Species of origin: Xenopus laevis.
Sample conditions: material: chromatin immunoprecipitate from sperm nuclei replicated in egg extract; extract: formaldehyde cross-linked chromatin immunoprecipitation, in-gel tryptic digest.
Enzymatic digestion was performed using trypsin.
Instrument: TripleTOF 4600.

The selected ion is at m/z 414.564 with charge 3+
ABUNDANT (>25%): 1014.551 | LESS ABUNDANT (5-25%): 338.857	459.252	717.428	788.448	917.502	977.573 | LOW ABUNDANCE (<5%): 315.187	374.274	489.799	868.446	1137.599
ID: NLPEADLDKVK
Probability correct: 99%
Elemental formula: C54H92N14O19; Monoisotopic mass: 1240.6663 Da; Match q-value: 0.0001; Order taken from the database: N1-L2, D6-D8, K9-K11
Matched peaks:
1014.551,y9
459.252,y8++
917.502,y8
338.857,y9+++
717.428,y6
788.448,y7
374.274,y3